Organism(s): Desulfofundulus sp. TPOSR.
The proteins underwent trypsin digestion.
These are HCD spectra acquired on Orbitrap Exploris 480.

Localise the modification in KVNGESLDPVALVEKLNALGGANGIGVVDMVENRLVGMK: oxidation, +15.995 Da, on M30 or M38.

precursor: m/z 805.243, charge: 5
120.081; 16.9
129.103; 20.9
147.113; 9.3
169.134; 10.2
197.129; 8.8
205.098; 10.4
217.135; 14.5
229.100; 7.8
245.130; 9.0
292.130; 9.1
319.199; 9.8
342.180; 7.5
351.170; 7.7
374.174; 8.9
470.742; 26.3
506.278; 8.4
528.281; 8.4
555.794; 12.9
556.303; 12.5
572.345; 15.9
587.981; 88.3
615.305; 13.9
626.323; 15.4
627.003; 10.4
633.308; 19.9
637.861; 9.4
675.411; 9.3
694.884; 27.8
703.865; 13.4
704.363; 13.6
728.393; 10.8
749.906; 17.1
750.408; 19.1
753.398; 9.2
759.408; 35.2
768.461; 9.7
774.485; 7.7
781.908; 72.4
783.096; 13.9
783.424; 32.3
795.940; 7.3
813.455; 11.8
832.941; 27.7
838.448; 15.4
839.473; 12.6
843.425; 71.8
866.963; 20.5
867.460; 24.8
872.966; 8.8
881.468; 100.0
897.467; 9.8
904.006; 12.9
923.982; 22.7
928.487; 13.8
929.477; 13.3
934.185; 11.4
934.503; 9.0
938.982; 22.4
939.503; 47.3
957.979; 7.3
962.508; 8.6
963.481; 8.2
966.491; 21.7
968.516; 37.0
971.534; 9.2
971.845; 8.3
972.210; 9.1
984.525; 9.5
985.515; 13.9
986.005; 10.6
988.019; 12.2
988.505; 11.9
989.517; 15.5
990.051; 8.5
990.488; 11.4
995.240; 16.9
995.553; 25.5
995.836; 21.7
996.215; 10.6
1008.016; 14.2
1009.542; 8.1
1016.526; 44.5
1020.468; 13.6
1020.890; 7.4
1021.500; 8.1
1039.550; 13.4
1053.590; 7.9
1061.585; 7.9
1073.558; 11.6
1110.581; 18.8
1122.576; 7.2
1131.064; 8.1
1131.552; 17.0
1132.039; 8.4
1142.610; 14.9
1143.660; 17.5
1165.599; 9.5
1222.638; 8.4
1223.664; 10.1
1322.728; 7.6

The answer is M38, corresponding to KVNGESLDPVALVEKLNALGGANGIGVVDMVENRLVGM(ox)K. y3 at 351.170, y8 at 962.508 and y9 at 1061.585 can be explained by M38 but not by M30.

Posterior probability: 90%
Marked peaks:
m/z 129.103: y1-H2O
m/z 147.113: y1
m/z 342.180: NGIG internal
m/z 351.170: y3
m/z 470.742: b9 2+
m/z 528.281: b5
m/z 555.794: b11 2+
m/z 615.305: b6
m/z 703.865: y12 2+
m/z 704.363: y12 2+ isotope
m/z 728.393: b7
m/z 749.906: y14-CH4SO 2+
m/z 750.408: y14-CH4SO 2+ isotope
m/z 753.398: y13 2+
m/z 781.908: y14 2+
m/z 783.096: b24 3+
m/z 783.424: b24 3+ isotope
m/z 838.448: y15 2+
m/z 843.425: b8
m/z 866.963: y16 2+
m/z 867.460: y16 2+ isotope
m/z 904.006: b17 2+
m/z 923.982: y17 2+
m/z 962.508: y8
m/z 971.534: y28 3+
m/z 984.525: y20-CH4SO 2+
m/z 988.019: y19 2+
m/z 1008.016: y20-NH3 2+
m/z 1016.526: y20 2+
m/z 1020.890: b31 3+
m/z 1039.550: b10
m/z 1061.585: y9
m/z 1110.581: b11
m/z 1165.599: y23 2+
m/z 1223.664: b12
m/z 1322.728: b13
Likely interfering peptide: FGSPMITNDGVTIAREIELTDPFENMGAQLVKEVATK (5+, m/z 805.21): b2 205.098, b3 292.130, y3 319.199, b6 633.308, y6 675.411